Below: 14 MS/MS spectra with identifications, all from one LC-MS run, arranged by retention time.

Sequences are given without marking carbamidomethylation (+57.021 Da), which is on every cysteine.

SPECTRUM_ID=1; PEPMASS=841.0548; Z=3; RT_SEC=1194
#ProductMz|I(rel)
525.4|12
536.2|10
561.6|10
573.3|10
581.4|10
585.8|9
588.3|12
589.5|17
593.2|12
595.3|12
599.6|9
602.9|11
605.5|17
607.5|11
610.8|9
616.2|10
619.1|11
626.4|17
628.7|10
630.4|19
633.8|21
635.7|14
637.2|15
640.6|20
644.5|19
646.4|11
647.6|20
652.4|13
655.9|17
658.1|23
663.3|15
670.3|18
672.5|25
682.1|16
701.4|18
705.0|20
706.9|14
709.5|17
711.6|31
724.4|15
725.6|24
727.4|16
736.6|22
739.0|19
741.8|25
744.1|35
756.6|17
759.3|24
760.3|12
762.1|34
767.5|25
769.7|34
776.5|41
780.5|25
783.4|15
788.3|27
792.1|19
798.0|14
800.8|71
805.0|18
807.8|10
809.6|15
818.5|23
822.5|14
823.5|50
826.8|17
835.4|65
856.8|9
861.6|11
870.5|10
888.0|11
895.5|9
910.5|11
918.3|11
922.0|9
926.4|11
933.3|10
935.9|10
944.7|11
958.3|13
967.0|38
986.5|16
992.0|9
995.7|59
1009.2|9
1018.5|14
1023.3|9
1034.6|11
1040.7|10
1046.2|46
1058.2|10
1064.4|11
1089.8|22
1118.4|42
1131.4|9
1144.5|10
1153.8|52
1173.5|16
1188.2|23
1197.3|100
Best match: KSAGSTGPNGETGAGAETGTGDETGRR
Posterior probability: 0.99
Formula: C97H161N35O44 | Calculated monoisotopic mass: 2520.1437 Da | Explained intensity: 25%
Fragment assignments:
y18²⁺ 861.6
y20²⁺ 967.0
y21²⁺ 995.7
y22²⁺ 1046.2
y24²⁺ 1118.4
y25²⁺ 1153.8
y25³⁺ 769.7
y26²⁺ 1197.3
b11 986.5
b13 1144.5
b16²⁺ 672.5
parent-H2O³⁺ 835.4

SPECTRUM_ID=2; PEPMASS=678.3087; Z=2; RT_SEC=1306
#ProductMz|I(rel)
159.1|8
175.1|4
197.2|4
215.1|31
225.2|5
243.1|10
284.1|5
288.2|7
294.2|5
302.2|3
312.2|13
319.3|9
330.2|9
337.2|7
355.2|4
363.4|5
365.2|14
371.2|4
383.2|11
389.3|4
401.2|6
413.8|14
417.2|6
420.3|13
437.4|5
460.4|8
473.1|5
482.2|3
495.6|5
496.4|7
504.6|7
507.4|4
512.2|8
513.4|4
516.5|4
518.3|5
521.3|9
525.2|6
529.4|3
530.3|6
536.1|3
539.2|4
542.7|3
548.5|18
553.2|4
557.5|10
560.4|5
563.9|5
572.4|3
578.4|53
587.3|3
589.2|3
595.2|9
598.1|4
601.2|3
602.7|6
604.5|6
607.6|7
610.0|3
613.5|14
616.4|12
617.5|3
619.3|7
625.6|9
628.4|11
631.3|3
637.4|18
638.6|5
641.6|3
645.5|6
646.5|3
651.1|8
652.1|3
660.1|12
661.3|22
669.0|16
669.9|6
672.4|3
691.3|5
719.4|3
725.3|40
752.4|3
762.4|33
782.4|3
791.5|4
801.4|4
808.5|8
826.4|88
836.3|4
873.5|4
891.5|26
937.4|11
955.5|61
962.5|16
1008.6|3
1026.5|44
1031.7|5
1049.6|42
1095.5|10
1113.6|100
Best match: ELSAETM[+15.9949]GTTGSR
Posterior probability: 0.99
Formula: C52H90N16O24S | Calculated monoisotopic mass: 1354.6035 Da | Explained intensity: 52%
Fragment assignments:
y1 175.1
y3 319.3
y4 420.3
y5 521.3
y6 578.4
y7 725.3
y8 826.4
y8²⁺ 413.8
y9 955.5
y10 1026.5
y11 1113.6
y11²⁺ 557.5
b2 243.1
b3 330.2
b4 401.2
b5 530.3
b6 631.3
y6-H2O 560.4
y9-H2O 937.4
y11-H2O 1095.5
y11-H2O²⁺ 548.5
b2-H2O 225.2
b3-H2O 312.2
b4-H2O 383.2
b5-H2O 512.2
a2 215.1

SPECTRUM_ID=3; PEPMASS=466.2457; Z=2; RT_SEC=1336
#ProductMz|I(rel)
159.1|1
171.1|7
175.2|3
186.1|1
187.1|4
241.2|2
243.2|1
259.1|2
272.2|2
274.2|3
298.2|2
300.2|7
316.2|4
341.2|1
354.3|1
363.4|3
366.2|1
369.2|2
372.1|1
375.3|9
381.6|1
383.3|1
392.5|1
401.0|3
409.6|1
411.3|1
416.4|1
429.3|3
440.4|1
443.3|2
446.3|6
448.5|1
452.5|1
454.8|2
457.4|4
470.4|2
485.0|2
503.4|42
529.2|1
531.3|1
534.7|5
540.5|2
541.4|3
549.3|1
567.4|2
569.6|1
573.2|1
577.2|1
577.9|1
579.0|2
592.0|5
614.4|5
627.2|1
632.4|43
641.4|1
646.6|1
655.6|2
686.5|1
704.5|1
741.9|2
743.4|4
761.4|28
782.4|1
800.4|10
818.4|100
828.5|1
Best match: LGEEGATVR
Posterior probability: 0.99
Formula: C38H66N12O15 | Calculated monoisotopic mass: 930.4771 Da | Explained intensity: 74%
Fragment assignments:
y1 175.2
y2 274.2
y3 375.3
y4 446.3
y5 503.4
y6 632.4
y7 761.4
y8 818.4
b2 171.1
b3 300.2
y6-H2O 614.4
y7-H2O 743.4
y8-H2O 800.4
parent-H2O²⁺ 457.4

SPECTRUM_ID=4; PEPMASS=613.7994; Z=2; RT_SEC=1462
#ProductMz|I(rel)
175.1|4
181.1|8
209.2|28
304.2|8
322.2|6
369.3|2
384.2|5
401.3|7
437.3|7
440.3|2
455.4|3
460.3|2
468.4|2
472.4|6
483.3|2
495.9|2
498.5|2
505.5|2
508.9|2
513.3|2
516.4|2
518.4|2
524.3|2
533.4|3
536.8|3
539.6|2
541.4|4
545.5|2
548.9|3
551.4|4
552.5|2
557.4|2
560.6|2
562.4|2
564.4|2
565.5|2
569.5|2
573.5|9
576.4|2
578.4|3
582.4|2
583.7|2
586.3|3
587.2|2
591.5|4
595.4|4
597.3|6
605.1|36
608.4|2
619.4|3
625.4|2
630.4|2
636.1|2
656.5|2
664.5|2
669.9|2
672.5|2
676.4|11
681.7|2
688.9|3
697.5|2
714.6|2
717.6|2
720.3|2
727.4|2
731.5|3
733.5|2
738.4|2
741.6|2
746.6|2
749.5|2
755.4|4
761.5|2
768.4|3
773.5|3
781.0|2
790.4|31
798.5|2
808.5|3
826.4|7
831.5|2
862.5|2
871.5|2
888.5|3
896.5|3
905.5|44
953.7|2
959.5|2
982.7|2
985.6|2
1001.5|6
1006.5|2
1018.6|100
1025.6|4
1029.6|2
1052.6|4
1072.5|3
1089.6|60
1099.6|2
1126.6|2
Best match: HAIDNGFAPER
Posterior probability: 0.99
Formula: C53H79N17O17 | Calculated monoisotopic mass: 1225.5840 Da | Explained intensity: 71%
Fragment assignments:
y1 175.1
y3 401.3
y4 472.4
y5 619.4
y6 676.4
y7 790.4
y8 905.5
y9 1018.6
y10 1089.6
b2 209.2
b3 322.2
b4 437.3
b5 551.4
b6 608.4
b7 755.4
b8 826.4
b10 1052.6
y3-NH3 384.2
y4-NH3 455.4
y7-NH3 773.5
y8-NH3 888.5
y9-NH3 1001.5
y10-NH3 1072.5
b5-H2O 533.4
b8-H2O 808.5
a2 181.1
a7 727.4
a8 798.5
parent-H2O²⁺ 605.1
b5 iso1 552.5

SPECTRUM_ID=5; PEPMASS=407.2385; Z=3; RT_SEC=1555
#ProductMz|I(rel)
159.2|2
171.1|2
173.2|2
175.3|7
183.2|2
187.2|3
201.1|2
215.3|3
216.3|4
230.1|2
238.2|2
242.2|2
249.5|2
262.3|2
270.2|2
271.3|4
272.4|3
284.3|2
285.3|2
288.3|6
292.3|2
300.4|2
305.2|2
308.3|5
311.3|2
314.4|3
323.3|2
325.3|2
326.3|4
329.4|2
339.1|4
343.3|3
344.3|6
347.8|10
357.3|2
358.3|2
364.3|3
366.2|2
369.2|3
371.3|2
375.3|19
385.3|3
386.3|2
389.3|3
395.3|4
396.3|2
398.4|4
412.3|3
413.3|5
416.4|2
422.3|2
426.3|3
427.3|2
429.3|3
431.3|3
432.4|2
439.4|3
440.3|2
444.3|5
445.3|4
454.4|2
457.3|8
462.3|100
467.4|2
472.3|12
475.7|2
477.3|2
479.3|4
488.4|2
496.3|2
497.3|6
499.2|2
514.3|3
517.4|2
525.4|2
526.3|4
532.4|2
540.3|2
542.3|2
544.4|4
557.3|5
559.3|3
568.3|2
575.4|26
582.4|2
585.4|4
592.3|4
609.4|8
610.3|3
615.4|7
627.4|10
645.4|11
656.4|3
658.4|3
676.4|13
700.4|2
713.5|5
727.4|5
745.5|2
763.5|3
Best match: SKQLSTLSSIR
Posterior probability: 0.99
Formula: C51H94N16O18 | Calculated monoisotopic mass: 1218.6932 Da | Explained intensity: 42%
Fragment assignments:
y3 375.3
y4 462.3
y5 575.4
y6 676.4
y7 763.5
b3 344.3
b4 457.3
b5 544.4
b6 645.4
b6-H2O 627.4

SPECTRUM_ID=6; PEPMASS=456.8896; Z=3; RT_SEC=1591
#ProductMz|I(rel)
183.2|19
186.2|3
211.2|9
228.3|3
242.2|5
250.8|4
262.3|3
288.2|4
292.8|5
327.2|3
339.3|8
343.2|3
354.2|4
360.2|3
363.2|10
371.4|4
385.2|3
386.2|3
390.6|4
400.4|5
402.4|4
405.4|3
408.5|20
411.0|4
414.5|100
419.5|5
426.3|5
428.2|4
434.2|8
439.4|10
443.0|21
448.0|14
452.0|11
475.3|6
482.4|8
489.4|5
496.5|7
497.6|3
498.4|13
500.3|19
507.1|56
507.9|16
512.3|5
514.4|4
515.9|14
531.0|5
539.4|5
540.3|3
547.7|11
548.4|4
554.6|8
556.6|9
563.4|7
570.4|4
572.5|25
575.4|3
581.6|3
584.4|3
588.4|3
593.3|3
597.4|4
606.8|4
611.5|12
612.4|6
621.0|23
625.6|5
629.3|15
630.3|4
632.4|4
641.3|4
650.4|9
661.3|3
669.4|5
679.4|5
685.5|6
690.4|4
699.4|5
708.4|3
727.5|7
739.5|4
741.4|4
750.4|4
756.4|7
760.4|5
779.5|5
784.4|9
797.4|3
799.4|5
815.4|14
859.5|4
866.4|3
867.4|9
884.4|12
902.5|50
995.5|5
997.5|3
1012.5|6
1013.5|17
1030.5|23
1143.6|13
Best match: GAPLQSWEHTDK
Posterior probability: 0.99
Formula: C60H89N17O20 | Calculated monoisotopic mass: 1367.6470 Da | Explained intensity: 49%
Fragment assignments:
y2 262.3
y3 363.2
y4 500.3
y5 629.3
y6 815.4
y7 902.5
y7²⁺ 452.0
y8 1030.5
y8²⁺ 515.9
y9 1143.6
y9²⁺ 572.5
y10²⁺ 621.0
y10³⁺ 414.5
b4 339.3
y7-H2O 884.4
y7-H2O²⁺ 443.0
y8-NH3 1013.5
y8-H2O²⁺ 507.1
y5 iso1 630.3

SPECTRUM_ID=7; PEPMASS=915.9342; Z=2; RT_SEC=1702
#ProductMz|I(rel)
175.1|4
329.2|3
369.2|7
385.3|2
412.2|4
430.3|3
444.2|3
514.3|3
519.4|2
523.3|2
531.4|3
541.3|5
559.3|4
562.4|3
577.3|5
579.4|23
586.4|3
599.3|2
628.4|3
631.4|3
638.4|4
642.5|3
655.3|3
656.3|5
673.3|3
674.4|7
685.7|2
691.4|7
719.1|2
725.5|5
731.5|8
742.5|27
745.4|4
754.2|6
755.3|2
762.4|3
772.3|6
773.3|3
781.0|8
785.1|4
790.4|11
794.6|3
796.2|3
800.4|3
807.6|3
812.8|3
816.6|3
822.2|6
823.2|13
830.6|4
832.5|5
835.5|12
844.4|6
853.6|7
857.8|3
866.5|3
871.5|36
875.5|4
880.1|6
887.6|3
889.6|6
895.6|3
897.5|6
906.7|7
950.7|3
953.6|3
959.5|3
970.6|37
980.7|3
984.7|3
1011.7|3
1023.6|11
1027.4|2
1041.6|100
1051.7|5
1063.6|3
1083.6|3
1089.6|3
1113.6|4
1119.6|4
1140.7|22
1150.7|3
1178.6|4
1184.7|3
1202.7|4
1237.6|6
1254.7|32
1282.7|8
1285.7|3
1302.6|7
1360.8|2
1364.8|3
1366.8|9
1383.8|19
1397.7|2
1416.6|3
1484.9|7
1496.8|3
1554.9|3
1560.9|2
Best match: DGSSTENVAVEYPIGHR
Posterior probability: 0.99
Formula: C77H119N23O29 | Calculated monoisotopic mass: 1829.8544 Da | Explained intensity: 60%
Fragment assignments:
y1 175.1
y3 369.2
y5 579.4
y6 742.5
y7 871.5
y8 970.6
y9 1041.6
y10 1140.7
y11 1254.7
y12 1383.8
y13 1484.9
b6 577.3
b7 691.4
b8 790.4
b11 1089.6
y6-NH3 725.5
y7-H2O 853.6
y8-NH3 953.6
y9-H2O 1023.6
y12-NH3 1366.8
y14-NH3 1554.9
b4-H2O 329.2
b5-H2O 430.3
b6-H2O 559.3
b7-H2O 673.3
b7-NH3 674.4
b8-H2O 772.3
b9-NH3 844.4
a8 762.4

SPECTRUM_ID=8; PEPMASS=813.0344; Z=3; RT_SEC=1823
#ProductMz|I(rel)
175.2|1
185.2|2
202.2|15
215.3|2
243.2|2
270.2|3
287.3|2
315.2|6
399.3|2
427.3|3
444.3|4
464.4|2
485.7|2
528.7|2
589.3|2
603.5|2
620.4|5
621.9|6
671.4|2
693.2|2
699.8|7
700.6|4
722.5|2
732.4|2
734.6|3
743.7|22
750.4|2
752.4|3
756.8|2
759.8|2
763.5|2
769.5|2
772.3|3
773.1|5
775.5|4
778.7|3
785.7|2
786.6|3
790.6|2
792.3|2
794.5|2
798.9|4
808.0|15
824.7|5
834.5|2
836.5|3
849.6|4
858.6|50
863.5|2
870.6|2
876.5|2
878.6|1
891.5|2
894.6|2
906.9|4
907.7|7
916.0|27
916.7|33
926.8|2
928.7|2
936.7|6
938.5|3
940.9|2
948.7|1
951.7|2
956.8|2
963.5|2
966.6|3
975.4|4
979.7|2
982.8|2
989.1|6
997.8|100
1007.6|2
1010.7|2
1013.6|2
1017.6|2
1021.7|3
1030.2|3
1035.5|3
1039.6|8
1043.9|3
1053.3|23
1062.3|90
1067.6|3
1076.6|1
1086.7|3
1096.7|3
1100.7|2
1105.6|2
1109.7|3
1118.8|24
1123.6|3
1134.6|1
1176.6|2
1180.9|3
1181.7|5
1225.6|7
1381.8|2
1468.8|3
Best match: SNIEYDTESGVWTYGDRTSTR
Posterior probability: 0.99
Formula: C103H153N29O40 | Calculated monoisotopic mass: 2436.0830 Da | Explained intensity: 62%
Fragment assignments:
y5 620.4
y10²⁺ 621.9
y13²⁺ 743.7
y14²⁺ 808.0
y15²⁺ 858.6
y16²⁺ 916.0
y17²⁺ 997.8
y18²⁺ 1062.3
y19²⁺ 1118.8
b2 202.2
b3 315.2
b4 444.3
b10 1096.7
y5-NH3 603.5
y7-NH3 775.5
y8-NH3 938.5
y18-H2O²⁺ 1053.3
b4-NH3 427.3

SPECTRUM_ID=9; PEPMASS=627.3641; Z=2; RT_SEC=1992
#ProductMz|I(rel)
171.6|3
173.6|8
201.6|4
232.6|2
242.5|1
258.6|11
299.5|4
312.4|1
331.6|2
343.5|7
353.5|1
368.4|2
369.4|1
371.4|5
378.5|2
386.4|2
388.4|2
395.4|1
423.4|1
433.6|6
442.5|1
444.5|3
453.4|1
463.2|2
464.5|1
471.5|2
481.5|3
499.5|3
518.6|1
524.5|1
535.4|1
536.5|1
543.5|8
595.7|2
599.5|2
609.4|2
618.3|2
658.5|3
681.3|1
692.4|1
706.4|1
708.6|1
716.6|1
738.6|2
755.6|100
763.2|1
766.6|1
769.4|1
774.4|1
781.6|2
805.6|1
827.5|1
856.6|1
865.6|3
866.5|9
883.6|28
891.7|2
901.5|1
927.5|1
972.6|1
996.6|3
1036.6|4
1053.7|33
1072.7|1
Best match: SIGLQPDVIVGR
Posterior probability: 0.99
Formula: C55H96N16O17 | Calculated monoisotopic mass: 1252.7139 Da | Explained intensity: 75%
Fragment assignments:
y3 331.6
y4 444.5
y5 543.5
y6 658.5
y7 755.6
y7²⁺ 378.5
y8 883.6
y9 996.6
y10 1053.7
b3 258.6
b4 371.4
b5 499.5
y8-H2O 865.6
y8-NH3 866.5
y8-H2O²⁺ 433.6
y10-NH3 1036.6
b5-H2O 481.5
a4 343.5

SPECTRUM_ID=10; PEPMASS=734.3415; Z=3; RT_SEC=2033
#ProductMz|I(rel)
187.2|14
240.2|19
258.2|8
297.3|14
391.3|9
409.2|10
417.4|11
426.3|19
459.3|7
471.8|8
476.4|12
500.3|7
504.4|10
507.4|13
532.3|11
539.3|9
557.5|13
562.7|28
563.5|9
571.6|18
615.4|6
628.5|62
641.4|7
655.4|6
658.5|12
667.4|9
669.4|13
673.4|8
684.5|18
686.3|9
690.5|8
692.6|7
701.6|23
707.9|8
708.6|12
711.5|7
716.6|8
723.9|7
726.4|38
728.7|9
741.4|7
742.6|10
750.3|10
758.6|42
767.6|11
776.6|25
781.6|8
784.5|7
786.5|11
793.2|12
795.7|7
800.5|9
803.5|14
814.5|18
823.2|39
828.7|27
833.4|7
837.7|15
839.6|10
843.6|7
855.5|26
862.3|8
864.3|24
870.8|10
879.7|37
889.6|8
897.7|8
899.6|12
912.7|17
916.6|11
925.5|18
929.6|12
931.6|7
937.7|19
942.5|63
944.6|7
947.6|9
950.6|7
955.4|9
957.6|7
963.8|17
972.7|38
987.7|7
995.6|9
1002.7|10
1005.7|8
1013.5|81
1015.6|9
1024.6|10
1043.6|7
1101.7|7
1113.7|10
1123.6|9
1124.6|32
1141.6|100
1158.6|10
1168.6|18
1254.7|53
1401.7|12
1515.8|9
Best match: EQGELENFIQASEGHDIER
Posterior probability: 0.99
Formula: C92H141N27O36 | Calculated monoisotopic mass: 2200.0033 Da | Explained intensity: 51%
Fragment assignments:
y3 417.4
y4 532.3
y5 669.4
y6 726.4
y7 855.5
y8 942.5
y8²⁺ 471.8
y9 1013.5
y9²⁺ 507.4
y10 1141.6
y10²⁺ 571.6
y11 1254.7
y12 1401.7
y12²⁺ 701.6
y13 1515.8
y13²⁺ 758.6
y14²⁺ 823.2
y15²⁺ 879.7
y17²⁺ 972.7
b2 258.2
b5 557.5
b6 686.3
b7 800.5
b8 947.6
y10-H2O 1123.6
y10-NH3 1124.6
y12-H2O²⁺ 692.6
b2-H2O 240.2
b3-H2O 297.3
b4-H2O 426.3
b5-H2O 539.3
b9-NH3 1043.6
parent-H2O³⁺ 728.7

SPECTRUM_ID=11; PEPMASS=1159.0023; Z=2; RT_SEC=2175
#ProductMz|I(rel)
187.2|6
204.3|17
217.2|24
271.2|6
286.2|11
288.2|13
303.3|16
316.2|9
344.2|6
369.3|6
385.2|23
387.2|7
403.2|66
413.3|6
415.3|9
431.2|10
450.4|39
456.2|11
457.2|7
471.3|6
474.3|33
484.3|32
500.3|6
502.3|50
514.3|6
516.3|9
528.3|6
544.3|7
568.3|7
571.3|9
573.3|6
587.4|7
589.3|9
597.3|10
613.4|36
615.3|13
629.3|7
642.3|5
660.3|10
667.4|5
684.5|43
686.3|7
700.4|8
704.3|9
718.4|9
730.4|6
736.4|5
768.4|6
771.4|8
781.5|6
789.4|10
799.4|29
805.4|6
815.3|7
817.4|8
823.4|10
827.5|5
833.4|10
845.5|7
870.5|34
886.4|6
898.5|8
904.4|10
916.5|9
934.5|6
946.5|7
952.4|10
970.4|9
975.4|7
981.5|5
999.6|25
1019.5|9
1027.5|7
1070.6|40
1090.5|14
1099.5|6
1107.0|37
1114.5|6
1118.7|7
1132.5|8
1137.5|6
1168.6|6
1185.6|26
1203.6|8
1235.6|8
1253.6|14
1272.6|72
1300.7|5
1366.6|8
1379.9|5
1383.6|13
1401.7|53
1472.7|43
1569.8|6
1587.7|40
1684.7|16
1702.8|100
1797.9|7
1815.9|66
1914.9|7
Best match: SEADVIDDAESDAEADAYFVGK
Posterior probability: 0.99
Formula: C98H145N23O42 | Calculated monoisotopic mass: 2315.9917 Da | Explained intensity: 72%
Fragment assignments:
y2 204.3
y3 303.3
y4 450.4
y5 613.4
y6 684.5
y7 799.4
y8 870.5
y9 999.6
y10 1070.6
y11 1185.6
y12 1272.6
y13 1401.7
y14 1472.7
y15 1587.7
y16 1702.8
y17 1815.9
y18 1914.9
b2 217.2
b3 288.2
b4 403.2
b5 502.3
b6 615.3
b7 730.4
b8 845.5
b9 916.5
b11 1132.5
y2-NH3 187.2
y3-NH3 286.2
y6-NH3 667.4
y7-H2O 781.5
y9-H2O 981.5
y11-NH3 1168.6
y13-H2O 1383.6
y15-H2O 1569.8
y16-H2O 1684.7
y17-H2O 1797.9
b4-H2O 385.2
b5-H2O 484.3
b6-H2O 597.3
b8-H2O 827.5
b9-H2O 898.5
b10-H2O 1027.5
b11-H2O 1114.5
b13-H2O 1300.7
a5 474.3
a6 587.4
a8 817.4

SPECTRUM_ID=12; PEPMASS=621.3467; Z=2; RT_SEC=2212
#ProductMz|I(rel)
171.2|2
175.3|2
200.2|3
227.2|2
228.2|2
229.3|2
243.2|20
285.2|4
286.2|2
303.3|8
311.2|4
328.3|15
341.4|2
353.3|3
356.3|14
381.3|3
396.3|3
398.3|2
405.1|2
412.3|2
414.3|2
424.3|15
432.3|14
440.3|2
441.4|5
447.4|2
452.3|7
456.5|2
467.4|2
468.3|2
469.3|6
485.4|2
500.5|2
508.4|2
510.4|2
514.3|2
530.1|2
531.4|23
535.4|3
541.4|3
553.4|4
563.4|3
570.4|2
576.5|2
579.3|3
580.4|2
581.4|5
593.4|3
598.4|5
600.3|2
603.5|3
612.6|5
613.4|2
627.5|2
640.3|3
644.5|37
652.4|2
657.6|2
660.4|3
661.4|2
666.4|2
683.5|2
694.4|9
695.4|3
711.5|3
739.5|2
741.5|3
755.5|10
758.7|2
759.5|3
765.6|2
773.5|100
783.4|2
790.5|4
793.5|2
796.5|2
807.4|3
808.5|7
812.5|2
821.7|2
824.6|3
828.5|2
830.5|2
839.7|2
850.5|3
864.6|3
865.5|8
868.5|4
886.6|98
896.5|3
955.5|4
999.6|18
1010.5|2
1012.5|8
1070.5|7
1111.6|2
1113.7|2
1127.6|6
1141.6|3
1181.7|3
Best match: AGNLLELVEQR
Posterior probability: 0.99
Formula: C53H92N16O18 | Calculated monoisotopic mass: 1240.6776 Da | Explained intensity: 66%
Fragment assignments:
y1 175.3
y2 303.3
y3 432.3
y4 531.4
y5 644.5
y6 773.5
y7 886.6
y8 999.6
y9 1113.7
b3 243.2
b4 356.3
b5 469.3
b6 598.4
b7 711.5
y2-H2O 285.2
y6-H2O 755.5
y7-H2O 868.5
b5-NH3 452.3
b6-NH3 581.4
b7-NH3 694.4
b8-NH3 793.5
a4 328.3
a5 441.4
b7-NH3 iso1 695.4

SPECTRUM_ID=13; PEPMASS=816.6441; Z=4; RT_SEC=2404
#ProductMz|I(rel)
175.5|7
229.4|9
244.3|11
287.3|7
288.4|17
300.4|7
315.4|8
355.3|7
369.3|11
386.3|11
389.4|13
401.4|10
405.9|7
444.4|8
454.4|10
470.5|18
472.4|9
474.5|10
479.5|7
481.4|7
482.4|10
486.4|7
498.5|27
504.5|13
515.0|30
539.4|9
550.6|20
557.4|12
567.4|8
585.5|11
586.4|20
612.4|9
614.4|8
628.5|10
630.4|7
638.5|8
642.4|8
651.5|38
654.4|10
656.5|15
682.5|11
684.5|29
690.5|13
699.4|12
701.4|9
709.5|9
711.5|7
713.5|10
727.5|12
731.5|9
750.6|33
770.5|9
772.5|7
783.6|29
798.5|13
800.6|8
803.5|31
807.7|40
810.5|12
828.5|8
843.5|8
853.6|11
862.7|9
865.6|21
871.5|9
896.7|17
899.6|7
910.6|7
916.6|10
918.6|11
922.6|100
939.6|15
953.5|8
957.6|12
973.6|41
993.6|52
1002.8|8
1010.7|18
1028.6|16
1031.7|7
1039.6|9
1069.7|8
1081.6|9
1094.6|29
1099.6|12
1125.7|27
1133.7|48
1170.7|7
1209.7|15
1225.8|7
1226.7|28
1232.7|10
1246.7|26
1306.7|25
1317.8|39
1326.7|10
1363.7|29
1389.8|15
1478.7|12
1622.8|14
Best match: VEATALAATEAAAAGELTGSDGPDTAGDVFDTIR
Posterior probability: 0.99
Formula: C137H219N37O55 | Calculated monoisotopic mass: 3262.5477 Da | Explained intensity: 49%
Fragment assignments:
y2 288.4
y3 389.4
y4 504.5
y5 651.5
y6 750.6
y7 865.6
y8 922.6
y9 993.6
y10 1094.6
y11 1209.7
y12 1306.7
y13 1363.7
y13²⁺ 682.5
y14 1478.7
y15²⁺ 783.6
y16 1622.8
y17²⁺ 862.7
b2 229.4
b3 300.4
b4 401.4
b5 472.4
b6 585.5
b7 656.5
b8 727.5
b9 828.5
b10 957.6
b10²⁺ 479.5
b11 1028.6
b11²⁺ 515.0
b12 1099.6
b13 1170.7
y4-H2O 486.4
y17-H2O²⁺ 853.6
b5-H2O 454.4
b6-H2O 567.4
b7-H2O 638.5
b8-H2O 709.5
b9-H2O 810.5
b10-H2O 939.6
b11-H2O 1010.7
b12-H2O 1081.6
a5 444.4
a7 628.5
a9 800.6

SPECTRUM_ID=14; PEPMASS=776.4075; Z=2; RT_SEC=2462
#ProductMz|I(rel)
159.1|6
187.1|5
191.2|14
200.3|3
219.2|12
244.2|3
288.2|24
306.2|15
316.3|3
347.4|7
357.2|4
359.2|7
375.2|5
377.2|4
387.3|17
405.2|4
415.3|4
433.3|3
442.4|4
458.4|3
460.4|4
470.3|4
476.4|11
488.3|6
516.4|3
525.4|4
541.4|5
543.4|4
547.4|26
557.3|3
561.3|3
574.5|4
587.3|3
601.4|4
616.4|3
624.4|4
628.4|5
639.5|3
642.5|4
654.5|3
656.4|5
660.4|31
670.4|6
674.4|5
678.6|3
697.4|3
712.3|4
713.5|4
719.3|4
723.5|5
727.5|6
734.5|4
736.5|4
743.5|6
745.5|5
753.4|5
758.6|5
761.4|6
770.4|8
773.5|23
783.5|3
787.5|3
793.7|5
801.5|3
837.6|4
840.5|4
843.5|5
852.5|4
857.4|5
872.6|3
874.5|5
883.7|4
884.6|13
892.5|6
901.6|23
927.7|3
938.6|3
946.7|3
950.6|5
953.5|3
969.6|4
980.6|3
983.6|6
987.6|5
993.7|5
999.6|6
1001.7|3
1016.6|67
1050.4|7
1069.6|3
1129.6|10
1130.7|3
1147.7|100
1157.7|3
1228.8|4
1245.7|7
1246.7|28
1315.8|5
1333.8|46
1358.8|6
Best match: AFSVMDQIIAETVK
Posterior probability: 0.99
Formula: C69H114N16O22S | Calculated monoisotopic mass: 1550.8014 Da | Explained intensity: 63%
Fragment assignments:
y3 347.4
y4 476.4
y5 547.4
y6 660.4
y7 773.5
y8 901.6
y9 1016.6
y10 1147.7
y11 1246.7
y12 1333.8
b2 219.2
b3 306.2
b4 405.2
b8 892.5
y4-H2O 458.4
y6-H2O 642.5
y8-H2O 883.7
y8-NH3 884.6
y9-NH3 999.6
y10-H2O 1129.6
y11-H2O 1228.8
y12-H2O 1315.8
b3-H2O 288.2
b4-H2O 387.3
b7-H2O 761.4
b8-H2O 874.5
b9-H2O 987.6
a2 191.2
a4 377.2

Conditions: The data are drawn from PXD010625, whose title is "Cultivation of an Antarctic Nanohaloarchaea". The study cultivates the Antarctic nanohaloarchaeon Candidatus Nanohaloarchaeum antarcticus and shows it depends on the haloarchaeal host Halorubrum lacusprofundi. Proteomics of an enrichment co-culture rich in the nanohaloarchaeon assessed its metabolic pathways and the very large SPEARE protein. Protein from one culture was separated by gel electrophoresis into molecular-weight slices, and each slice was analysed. The protease used was trypsin. Run on Orbitrap Fusion Lumos. Fragments were measured at unit resolution, so match them within 0.5 m/z.